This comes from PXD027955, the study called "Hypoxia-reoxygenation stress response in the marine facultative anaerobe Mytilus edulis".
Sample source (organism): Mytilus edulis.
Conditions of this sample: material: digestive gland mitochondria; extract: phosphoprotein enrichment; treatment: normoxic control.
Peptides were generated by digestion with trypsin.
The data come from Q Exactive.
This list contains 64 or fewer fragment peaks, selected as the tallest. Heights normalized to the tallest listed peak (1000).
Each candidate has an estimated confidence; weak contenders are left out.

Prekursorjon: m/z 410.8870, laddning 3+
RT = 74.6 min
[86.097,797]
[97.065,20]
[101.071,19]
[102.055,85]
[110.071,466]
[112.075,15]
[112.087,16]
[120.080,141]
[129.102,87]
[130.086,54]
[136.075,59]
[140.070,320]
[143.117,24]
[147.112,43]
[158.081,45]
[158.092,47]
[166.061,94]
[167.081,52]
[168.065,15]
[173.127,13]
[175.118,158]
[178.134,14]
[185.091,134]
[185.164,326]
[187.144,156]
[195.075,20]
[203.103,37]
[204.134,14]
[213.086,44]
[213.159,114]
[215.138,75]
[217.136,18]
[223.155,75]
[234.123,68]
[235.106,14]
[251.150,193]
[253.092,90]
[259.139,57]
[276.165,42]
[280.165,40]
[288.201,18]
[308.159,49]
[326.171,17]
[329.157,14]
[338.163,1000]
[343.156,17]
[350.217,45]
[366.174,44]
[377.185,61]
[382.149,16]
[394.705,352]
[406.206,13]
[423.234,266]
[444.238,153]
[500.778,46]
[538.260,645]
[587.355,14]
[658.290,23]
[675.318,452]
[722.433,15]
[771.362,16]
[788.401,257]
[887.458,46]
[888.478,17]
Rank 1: ETLVLHDFTR, probability 99%
Monoisotopic mass: 1229.6404 Da
Bond coverage: 8 of 9
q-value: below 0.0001
Neutral mass: 1229.639 Da
Fragment assignments: 86.097 (Imm-L/I), 102.055 (a1), 110.071 (Imm-H), 112.087 (Imm-R-NH3), 120.080 (Imm-F), 158.092 (y1-NH3), 175.118 (y1), 185.164 (int. LV-CO), 187.144 (int. TL-CO), 203.103 (a2), 213.086 (b2-H2O), 213.159 (int. LV), 215.138 (int. TL), 223.155 (int. LH-CO), 251.150 (int. LH), 253.092 (int. HD), 259.139 (y2-NH3), 276.165 (y2), 326.171 (b3-H2O), 329.157 (y5-H2O^2), 338.163 (y5^2), 350.217 (int. VLH), 366.174 (int. LHD), 394.705 (y6^2), 406.206 (y3-NH3), 423.234 (y3), 444.238 (y7^2), 500.778 (y8^2), 538.260 (y4), 658.290 (y5-NH3), 675.318 (y5), 788.401 (y6)